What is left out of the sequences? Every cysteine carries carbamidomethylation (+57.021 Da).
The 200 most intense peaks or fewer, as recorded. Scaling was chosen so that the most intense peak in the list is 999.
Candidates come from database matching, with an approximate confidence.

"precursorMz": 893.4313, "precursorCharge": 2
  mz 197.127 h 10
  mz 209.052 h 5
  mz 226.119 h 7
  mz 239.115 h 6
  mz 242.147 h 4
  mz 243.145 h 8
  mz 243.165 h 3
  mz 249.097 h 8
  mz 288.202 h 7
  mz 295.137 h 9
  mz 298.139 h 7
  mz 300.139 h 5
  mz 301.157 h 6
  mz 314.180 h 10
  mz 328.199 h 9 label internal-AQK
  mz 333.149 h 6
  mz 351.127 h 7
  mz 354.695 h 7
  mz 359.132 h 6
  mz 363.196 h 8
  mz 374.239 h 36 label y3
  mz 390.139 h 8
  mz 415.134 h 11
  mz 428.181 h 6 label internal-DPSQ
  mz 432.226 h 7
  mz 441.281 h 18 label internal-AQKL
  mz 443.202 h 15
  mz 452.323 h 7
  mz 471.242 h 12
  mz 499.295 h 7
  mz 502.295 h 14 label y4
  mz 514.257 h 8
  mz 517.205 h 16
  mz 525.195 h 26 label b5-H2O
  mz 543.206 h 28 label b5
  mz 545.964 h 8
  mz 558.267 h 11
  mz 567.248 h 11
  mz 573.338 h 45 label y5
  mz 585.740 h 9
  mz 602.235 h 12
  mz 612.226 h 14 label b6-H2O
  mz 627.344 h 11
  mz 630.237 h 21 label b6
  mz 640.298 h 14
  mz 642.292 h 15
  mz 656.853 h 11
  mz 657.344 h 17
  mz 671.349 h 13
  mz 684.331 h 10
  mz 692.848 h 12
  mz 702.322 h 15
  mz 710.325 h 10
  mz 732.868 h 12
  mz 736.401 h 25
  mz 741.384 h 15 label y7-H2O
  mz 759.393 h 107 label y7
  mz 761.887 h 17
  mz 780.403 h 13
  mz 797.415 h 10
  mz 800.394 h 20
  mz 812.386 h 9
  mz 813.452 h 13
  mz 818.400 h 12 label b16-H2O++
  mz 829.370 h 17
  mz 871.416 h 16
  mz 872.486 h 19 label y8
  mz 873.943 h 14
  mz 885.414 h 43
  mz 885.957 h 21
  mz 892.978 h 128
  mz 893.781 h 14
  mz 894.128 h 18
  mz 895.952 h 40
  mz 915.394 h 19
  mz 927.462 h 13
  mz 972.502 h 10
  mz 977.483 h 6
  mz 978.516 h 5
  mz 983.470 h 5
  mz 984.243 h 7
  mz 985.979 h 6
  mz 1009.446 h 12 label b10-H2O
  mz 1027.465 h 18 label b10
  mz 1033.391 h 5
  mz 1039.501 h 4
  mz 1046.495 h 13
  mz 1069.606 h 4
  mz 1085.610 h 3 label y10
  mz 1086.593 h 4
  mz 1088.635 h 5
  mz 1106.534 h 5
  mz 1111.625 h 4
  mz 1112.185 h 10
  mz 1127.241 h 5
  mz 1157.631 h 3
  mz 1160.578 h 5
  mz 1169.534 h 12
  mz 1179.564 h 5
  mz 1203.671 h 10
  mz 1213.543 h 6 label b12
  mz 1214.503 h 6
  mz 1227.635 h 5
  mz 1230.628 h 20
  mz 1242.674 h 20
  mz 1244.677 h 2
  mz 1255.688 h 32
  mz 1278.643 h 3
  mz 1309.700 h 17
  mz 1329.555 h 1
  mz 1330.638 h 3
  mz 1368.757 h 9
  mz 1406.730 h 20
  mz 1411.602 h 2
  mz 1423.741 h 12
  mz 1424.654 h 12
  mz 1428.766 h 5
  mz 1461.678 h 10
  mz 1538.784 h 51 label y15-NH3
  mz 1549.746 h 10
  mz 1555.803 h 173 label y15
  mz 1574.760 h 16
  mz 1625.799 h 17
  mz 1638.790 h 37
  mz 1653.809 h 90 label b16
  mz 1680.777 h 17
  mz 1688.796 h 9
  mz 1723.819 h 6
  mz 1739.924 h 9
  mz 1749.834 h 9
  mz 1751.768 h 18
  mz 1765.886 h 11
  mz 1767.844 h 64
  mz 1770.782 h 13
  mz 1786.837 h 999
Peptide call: DDPSQSANVLGEAQKLN (very high)
Mods: none
Molecular formula: C73H120N22O30
Monoisotopic mass: 1784.8541 Da
Precursor mass error: -3.4 ppm
Bond coverage: 10 of 16
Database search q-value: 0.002
Protein: Immunoglobulin G-binding protein A (spa, P38507)
Location: 70-86
Protein's organism: Staphylococcus aureus
Specificity: one end was not made by the enzyme
Order taken from the database: P3-Q5, N8-V9, G11-E12, K15-L16

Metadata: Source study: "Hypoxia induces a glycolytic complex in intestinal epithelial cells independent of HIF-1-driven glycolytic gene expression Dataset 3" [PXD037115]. Organism of origin: Homo sapiens. Recorded for this sample: strain: Caco-2; material: cells. The proteins underwent trypsin digestion. The spectra were recorded on Q Exactive. Multiply charged fragments may be listed at their singly charged m/z, since the data were charge-deconvoluted.